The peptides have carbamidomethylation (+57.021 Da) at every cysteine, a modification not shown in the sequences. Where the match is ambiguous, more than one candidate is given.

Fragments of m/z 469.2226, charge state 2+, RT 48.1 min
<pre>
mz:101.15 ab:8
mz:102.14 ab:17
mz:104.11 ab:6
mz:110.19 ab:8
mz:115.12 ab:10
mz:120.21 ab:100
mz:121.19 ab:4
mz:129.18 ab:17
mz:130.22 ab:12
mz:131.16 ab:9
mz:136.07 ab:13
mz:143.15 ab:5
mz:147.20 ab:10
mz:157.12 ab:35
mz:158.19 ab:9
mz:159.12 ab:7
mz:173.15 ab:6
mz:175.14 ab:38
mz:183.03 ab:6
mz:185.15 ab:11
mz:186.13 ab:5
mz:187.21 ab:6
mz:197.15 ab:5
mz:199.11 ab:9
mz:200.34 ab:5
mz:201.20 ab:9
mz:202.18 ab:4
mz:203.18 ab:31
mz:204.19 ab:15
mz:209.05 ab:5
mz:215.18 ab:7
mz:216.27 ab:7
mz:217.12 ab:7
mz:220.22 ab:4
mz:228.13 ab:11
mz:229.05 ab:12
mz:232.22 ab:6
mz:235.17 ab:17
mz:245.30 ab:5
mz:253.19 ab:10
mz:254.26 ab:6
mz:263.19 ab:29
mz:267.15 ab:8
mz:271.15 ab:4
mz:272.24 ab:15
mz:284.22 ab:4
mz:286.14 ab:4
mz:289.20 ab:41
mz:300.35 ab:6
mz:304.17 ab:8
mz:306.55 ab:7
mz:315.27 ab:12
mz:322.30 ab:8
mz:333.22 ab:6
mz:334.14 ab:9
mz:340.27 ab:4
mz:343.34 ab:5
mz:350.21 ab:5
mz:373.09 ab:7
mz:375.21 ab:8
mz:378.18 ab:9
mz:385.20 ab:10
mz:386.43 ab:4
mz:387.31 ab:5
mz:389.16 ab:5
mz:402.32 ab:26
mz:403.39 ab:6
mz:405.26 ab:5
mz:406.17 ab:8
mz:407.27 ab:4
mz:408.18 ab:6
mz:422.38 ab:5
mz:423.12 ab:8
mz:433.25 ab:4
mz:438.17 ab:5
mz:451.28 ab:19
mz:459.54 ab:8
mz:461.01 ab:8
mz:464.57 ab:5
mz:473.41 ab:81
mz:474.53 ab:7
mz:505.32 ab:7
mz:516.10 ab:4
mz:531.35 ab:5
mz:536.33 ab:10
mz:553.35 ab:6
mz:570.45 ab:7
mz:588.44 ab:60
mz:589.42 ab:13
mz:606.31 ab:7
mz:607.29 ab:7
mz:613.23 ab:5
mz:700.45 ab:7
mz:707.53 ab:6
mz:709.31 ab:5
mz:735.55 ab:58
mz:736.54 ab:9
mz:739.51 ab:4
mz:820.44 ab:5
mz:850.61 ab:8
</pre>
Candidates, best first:
* SDFDALGGR - 0.99
Mods: none
Chemical formula: C39H60N12O15
Theoretical neutral mass: 936.4301 Da
Precursor mass error: +0.6 ppm
Share of listed intensity explained: 49%
Bond coverage: 7 of 8
From protein: Outer membrane protein SlpA (slpA, Q9RRB6)
Protein positions: 219-227
Taxon: Deinococcus radiodurans
Residues whose order the peaks leave open: G8-R9
Marked peaks: 120.21 imm. F, 157.12 y1-H2O, 175.14 a2 or y1, 185.15 b2-H2O, 203.18 b2, 215.18 y2-NH3, 232.22 y2, 272.24 y3-NH3, 289.20 y3, 322.30 a3, 350.21 b3, 402.32 y4, 403.39 y4 isotope, 473.41 y5, 474.53 y5 isotope, 536.33 b5, 570.45 y6-H2O, 588.44 y6, 589.42 y6 isotope, 735.55 y7, 736.54 y7 isotope, 850.61 y8

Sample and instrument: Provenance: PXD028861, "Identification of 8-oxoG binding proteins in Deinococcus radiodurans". The sample analysed here came from Deinococcus radiodurans R1 = ATCC 13939 = DSM 20539. Conditions of this sample: strain: R1 (ATCC 13939); material: whole-cell lysate; genotype: wild type; treatment: 8-oxoG-modified RNA bait; medium: TGY; time: harvested at OD600 0.8; extract: RNA affinity pull-down eluate. Proteins were digested with trypsin. Frag. method: HCD. MS2 resolution: low (0.5 m/z tolerance).